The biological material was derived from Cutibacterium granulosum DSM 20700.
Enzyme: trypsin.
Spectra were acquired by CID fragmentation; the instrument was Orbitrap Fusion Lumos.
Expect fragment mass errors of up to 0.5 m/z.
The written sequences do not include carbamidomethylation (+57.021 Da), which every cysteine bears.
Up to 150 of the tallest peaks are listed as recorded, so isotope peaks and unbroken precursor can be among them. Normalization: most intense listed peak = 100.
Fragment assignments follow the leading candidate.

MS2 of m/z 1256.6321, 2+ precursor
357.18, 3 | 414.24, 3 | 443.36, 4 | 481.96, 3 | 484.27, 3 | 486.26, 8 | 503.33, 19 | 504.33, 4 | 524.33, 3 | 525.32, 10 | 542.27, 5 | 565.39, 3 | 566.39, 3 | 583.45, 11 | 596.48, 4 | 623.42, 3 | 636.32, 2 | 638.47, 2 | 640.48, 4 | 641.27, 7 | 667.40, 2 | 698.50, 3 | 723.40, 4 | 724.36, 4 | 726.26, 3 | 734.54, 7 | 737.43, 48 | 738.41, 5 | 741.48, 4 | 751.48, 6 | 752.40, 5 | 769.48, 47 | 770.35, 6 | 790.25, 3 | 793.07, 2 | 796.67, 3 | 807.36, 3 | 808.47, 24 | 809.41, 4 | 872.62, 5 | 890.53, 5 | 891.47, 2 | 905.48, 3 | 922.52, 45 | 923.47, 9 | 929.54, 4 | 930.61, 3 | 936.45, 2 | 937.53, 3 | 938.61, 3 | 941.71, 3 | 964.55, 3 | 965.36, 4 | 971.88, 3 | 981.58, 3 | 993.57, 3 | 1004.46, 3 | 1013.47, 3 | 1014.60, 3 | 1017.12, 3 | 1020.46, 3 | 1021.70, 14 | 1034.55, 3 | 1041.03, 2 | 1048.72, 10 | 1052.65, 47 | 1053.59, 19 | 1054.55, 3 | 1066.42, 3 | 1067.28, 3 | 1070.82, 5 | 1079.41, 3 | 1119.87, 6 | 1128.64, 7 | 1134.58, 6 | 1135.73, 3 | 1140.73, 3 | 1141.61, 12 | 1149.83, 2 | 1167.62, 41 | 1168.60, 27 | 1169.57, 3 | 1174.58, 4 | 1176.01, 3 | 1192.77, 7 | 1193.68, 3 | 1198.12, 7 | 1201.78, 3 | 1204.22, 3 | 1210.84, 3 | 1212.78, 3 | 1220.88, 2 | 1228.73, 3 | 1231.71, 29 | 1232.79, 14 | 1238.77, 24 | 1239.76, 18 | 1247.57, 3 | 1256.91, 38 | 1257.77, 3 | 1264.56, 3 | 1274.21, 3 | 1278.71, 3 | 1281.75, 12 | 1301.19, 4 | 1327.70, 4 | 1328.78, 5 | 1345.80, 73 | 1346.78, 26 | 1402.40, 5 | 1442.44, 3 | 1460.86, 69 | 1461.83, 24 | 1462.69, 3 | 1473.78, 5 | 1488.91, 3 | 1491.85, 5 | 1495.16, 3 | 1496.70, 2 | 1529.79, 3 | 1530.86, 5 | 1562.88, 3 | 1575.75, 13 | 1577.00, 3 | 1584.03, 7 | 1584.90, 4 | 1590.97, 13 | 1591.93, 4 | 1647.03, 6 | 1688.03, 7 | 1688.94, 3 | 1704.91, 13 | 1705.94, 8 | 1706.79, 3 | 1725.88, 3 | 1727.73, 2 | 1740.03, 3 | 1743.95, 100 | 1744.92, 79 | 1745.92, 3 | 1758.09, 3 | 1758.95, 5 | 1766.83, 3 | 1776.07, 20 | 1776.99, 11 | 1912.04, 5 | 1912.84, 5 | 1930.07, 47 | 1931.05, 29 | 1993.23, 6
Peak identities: 484.27 -> b(5); 486.26 -> y(4)-NH3; 503.33 -> y(4); 504.33 -> y(4) iso1; 565.39 -> b(6)-H2O; 566.39 -> b(6)-NH3; 583.45 -> b(6); 640.48 -> y(5); 737.43 -> y(6); 738.41 -> y(6) iso1; 741.48 -> a(7); 751.48 -> b(7)-H2O; 769.48 -> b(7); 770.35 -> b(7) iso1; 808.47 -> y(7); 809.41 -> y(7) iso1; 905.48 -> y(8)-NH3; 922.52 -> y(8); 923.47 -> y(8) iso1; 937.53 -> b(9); 1021.70 -> y(9); 1052.65 -> b(10); 1053.59 -> b(10) iso1; 1134.58 -> y(10); 1135.73 -> y(10) iso1; 1167.62 -> b(11); 1168.60 -> b(11) iso1; 1231.71 -> y(11); 1232.79 -> y(11) iso1; 1281.75 -> b(12); 1328.78 -> y(12)-NH3; 1345.80 -> y(12); 1346.78 -> y(12) iso1; 1460.86 -> y(13); 1461.83 -> y(13) iso1; 1473.78 -> b(14)-H2O; 1491.85 -> b(14); 1562.88 -> a(15); 1575.75 -> y(14); 1590.97 -> b(15); 1591.93 -> b(15) iso1; 1688.03 -> b(16)-NH3; 1688.94 -> b(16)-NH3 iso1; 1704.91 -> b(16); 1705.94 -> b(16) iso1; 1725.88 -> y(16)-H2O; 1743.95 -> y(16); 1744.92 -> y(16) iso1; 1758.95 -> b(17)-NH3; 1776.07 -> b(17); 1776.99 -> b(17) iso1; 1912.04 -> y(17)-H2O; 1912.84 -> y(17)-H2O iso1; 1930.07 -> y(17); 1931.05 -> y(17) iso1
Proposed sequence: KVQAGVWPADDNPLVNAPHPACR - confident, 99%
Theoretical neutral mass: 2511.2441 Da
Precursor mass error: +2.2 ppm
Explained intensity: 71%
Order not shown by the fragments: K1-G5, P8-A9, P20-R23